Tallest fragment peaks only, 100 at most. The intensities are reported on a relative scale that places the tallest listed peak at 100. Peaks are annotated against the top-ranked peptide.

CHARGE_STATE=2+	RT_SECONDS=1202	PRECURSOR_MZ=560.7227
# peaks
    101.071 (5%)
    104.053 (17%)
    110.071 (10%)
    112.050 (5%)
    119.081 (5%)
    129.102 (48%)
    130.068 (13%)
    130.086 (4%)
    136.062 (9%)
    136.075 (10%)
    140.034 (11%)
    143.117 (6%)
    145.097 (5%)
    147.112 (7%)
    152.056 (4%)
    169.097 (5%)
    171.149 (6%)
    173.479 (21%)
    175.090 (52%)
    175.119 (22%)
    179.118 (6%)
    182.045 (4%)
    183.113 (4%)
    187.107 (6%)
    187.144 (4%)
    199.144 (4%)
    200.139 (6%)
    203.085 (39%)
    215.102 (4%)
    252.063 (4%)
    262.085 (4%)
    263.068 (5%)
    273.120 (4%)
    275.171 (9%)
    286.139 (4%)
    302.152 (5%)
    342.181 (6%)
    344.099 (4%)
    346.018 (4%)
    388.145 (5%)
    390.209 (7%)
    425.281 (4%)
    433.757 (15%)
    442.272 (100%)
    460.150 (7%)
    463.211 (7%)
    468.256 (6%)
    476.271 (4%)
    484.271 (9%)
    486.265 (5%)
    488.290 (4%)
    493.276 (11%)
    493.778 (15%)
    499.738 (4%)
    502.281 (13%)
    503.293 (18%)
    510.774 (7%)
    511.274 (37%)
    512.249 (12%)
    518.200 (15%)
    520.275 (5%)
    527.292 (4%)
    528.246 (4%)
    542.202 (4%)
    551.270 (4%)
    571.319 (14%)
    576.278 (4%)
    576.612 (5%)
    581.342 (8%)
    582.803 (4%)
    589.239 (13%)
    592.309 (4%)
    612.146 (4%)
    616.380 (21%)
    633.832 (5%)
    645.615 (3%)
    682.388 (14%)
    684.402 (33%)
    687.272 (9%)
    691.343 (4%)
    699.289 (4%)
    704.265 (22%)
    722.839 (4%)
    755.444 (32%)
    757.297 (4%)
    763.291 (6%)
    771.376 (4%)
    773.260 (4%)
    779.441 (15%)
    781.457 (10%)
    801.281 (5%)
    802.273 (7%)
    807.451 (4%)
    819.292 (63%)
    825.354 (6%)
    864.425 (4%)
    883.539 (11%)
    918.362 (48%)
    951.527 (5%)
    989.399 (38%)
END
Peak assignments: immonium M 104.05; y1-H2O 129.10; y1-NH3 130.09; immonium Y 136.08; y1 147.11; a2 175.09; y2-H2O 200.14; b2 203.09; y3 275.17; internal AVD 286.14; b3 302.15; y4 518.20; y5 589.24; y6 704.27; y7-H2O 801.28; y7-NH3 802.27; y7 819.29; y8 918.36; y9 989.40
Hits: {"MAVDDAY[+79.9663]GAK": "99%"}
Chemical formula: C44H70N11O19PS
Error: +0.1 ppm
Intensity explained: 36%
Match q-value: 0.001
Protein: Isocitrate/isopropylmalate family dehydrogenase (K1I37_04650, T0BQK4)
Organism: Alicyclobacillus acidoterrestris
Observed mass: 1119.431 Da

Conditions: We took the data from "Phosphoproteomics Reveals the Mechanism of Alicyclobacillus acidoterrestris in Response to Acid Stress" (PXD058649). The sample was obtained from Alicyclobacillus acidoterrestris. Conditions of this sample: material: cells; medium: AAM medium. Protease used: trypsin. Instrument: Q Exactive HF; fragmentation: HCD.